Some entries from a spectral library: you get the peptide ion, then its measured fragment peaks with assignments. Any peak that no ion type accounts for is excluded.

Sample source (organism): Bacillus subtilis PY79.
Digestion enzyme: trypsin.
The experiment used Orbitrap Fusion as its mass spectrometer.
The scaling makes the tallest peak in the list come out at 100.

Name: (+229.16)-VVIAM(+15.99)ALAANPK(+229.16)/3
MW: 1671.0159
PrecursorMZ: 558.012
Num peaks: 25
185.129 3 int. IA
219.081 3 int. AM(+15.99)
230.171 27 tag ion
301.245 1 a1
329.240 5 b1
376.277 24 y1
428.309 15 b2
455.320 2 y2-H2O
473.330 91 y2
513.398 1 a3
541.393 30 b3
570.350 3 y3-NH3
584.432 1 a4
587.374 12 y3
612.430 94 b4
658.411 13 y4
695.468 12 b5-CH4SO
712.423 2 y5-NH3
729.448 16 y5
759.466 100 b5
766.505 15 b6-CH4SO
802.510 3 a6
830.503 74 b6
879.589 3 b7-CH4SO
943.586 5 b7
Estimated confidence: 99%

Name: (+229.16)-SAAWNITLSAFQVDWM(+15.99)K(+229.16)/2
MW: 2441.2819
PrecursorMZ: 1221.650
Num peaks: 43
120.081 3 immonium F
159.092 5 immonium W
230.171 57 tag ion
276.135 5 int. FQ
289.209 9 a1
301.131 3 int. WN
317.203 29 b1
343.163 2 int. QVD
360.246 17 a2
370.230 4 b2-H2O
376.277 28 y1
388.241 48 b2
431.283 22 a3
459.278 82 b3
459.315 27 y2-CH4SO
523.314 3 y2
617.363 25 a4
645.351 22 b4
645.395 43 y3-CH4SO
709.392 8 y3
731.406 15 a5
741.390 3 b5-H2O
759.401 100 b5
824.420 3 y4
844.490 13 a6
859.490 13 y5-CH4SO
872.485 37 b6
945.537 3 a7
955.523 15 b7-H2O
973.533 35 b7
987.547 8 y6-CH4SO
1068.603 6 b8-H2O
1086.616 12 b8
1134.615 9 y7-CH4SO
1155.635 6 b9-H2O
1173.649 12 b9
1205.654 7 y8-CH4SO
1226.672 7 b10-H2O
1244.687 3 b10
1292.686 8 y9-CH4SO
1391.754 3 b11
1405.775 2 y10-CH4SO
1506.816 3 y11-CH4SO
Estimated confidence: 99%

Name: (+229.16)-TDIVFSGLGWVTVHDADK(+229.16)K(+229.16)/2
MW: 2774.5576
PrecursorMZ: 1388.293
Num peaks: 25
110.072 2 immonium H
230.171 35 tag ion
303.223 3 a1
331.219 6 b1
376.277 10 y1
446.246 100 b2
531.336 13 a3
559.331 57 b3
630.405 7 a4
658.400 45 b4
733.537 57 y2
777.475 9 a5
805.469 24 b5
848.560 8 y3
874.494 3 b6-H2O
892.499 9 b6
919.601 26 y4
931.507 4 b7-H2O
949.523 18 b7
1034.625 27 y5
1062.606 12 b8
1119.629 15 b9
1171.689 17 y6
1270.755 7 y7
1371.806 7 y8
Estimated confidence: 90%

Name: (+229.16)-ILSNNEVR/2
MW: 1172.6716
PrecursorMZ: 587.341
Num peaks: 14
175.119 16 y1
230.171 100 tag ion
274.188 9 y2
315.260 22 a1
343.255 39 b1
428.345 6 a2
456.340 24 b2
543.374 5 b3
657.415 5 b4
718.348 4 y6
771.458 9 b5
831.438 9 y7
872.503 4 a6
900.503 9 b6
Estimated confidence: 99%